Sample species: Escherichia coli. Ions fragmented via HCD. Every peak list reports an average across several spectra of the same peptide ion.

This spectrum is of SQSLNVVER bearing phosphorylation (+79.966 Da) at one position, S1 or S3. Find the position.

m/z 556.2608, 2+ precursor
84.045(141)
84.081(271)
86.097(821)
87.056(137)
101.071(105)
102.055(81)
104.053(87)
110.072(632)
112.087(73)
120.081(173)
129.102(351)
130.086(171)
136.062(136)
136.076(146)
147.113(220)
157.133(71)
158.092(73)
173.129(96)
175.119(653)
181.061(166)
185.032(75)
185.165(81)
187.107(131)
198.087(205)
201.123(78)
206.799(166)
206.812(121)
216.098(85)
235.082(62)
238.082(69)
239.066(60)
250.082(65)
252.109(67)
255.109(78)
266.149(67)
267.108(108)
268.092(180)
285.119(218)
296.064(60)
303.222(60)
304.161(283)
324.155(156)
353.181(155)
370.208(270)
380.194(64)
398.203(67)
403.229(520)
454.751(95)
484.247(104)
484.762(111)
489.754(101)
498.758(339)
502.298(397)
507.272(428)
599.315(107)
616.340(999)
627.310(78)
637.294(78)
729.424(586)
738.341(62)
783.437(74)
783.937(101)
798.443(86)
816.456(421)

ion(s): b2 at 296.064 and y7 at 816.456 | fits: S1 | does not fit: S3. Localized to S1: S[+79.9663]QSLNVVER.

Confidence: 99%
Peak labels: y1 +R at 175.119, y2 +E at 304.161, y3 +V at 403.229, y4 +V at 502.298, y5 +N at 616.340, y6 +L at 729.424, y7 +S at 816.456, b2 +S[+79.9663]Q at 296.064, y1-NH3 at 158.092, y5-NH3 at 599.315, y7-H2O at 798.443, b2-H3PO4 at 198.087, b3-H3PO4 at 285.119, b4-H3PO4 at 398.203, p-H3PO4++ at 507.272, int. SL-CO at 173.129, int. SL at 201.123, int. QS at 216.098, imm. E-H2O at 84.045, imm. L/I at 86.097, imm. N at 87.056, imm. Q at 101.071, imm. E at 102.055, imm. R-NH3 at 112.087